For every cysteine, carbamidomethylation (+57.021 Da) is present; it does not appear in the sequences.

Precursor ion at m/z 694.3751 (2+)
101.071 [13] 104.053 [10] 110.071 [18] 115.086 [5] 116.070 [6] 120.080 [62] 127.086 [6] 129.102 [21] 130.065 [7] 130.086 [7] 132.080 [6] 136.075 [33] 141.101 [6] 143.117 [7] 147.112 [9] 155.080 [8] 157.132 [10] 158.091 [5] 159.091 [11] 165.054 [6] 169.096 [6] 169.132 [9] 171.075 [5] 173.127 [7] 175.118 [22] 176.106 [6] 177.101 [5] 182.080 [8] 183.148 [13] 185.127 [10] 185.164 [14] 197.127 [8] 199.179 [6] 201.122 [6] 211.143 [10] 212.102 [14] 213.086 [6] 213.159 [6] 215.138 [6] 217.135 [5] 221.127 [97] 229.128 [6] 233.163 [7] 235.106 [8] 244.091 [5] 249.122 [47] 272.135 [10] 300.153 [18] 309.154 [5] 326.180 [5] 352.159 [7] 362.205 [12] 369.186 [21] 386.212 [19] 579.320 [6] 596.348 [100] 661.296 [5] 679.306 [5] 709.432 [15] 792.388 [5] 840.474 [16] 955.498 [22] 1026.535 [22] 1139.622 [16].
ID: TFLADMIPLPNR
Confidence in the match: almost certain
PTMs: none
Error: +1.9 ppm
Cleavages seen: 8 of 11
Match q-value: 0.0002
From protein: 3-hydroxyacyl-CoA dehydrogenase type-2 (bma-ard-1.1, A0A0K0J8Z5)
Taxon: Brugia malayi
Neutral mass: 1386.736 Da
Order taken from the database: T1-F2, P8-L9, P10-N11
Ions assigned:
101.071 [13](unassigned) 104.053 [10](imm. M) 110.071 [18](unassigned) 115.086 [5](unassigned) 116.070 [6](unassigned) 120.080 [62](imm. F) 127.086 [6](unassigned) 129.102 [21](unassigned) 130.065 [7](unassigned) 130.086 [7](unassigned) 132.080 [6](unassigned) 136.075 [33](unassigned) 141.101 [6](unassigned) 143.117 [7](unassigned) 147.112 [9](unassigned) 155.080 [8](unassigned) 157.132 [10](int. LA-CO) 158.091 [5](y1-NH3) 159.091 [11](unassigned) 165.054 [6](unassigned) 169.096 [6](unassigned) 169.132 [9](unassigned) 171.075 [5](unassigned) 173.127 [7](unassigned) 175.118 [22](y1) 176.106 [6](unassigned) 177.101 [5](unassigned) 182.080 [8](unassigned) 183.148 [13](int. IP-CO) 185.127 [10](int. LA) 185.164 [14](unassigned) 197.127 [8](unassigned) 199.179 [6](unassigned) 201.122 [6](unassigned) 211.143 [10](int. IP) 212.102 [14](int. PN) 213.086 [6](unassigned) 213.159 [6](unassigned) 215.138 [6](unassigned) 217.135 [5](unassigned) 221.127 [97](a2) 229.128 [6](unassigned) 233.163 [7](unassigned) 235.106 [8](unassigned) 244.091 [5](unassigned) 249.122 [47](b2) 272.135 [10](y2-NH3) 300.153 [18](int. LAD) 309.154 [5](unassigned) 326.180 [5](unassigned) 352.159 [7](unassigned) 362.205 [12](b3) 369.186 [21](y3-NH3) 386.212 [19](y3) 579.320 [6](y5-NH3) 596.348 [100](y5) 661.296 [5](b6-H2O) 679.306 [5](b6) 709.432 [15](y6) 792.388 [5](b7) 840.474 [16](y7) 955.498 [22](y8) 1026.535 [22](y9) 1139.622 [16](y10).

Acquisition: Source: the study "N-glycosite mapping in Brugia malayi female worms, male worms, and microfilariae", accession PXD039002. The sample was taken from Brugia malayi. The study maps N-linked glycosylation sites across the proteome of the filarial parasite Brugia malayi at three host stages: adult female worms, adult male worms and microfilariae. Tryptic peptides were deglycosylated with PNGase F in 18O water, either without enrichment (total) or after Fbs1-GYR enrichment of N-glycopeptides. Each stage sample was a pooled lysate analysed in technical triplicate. Conditions of this sample: material: microfilariae; time: microfilariae; treatment: PNGase F deglycosylation in 18O water; extract: total tryptic peptides (no enrichment). The proteins had been digested by trypsin. Acquisition details: instrument Q Exactive, fragmentation HCD.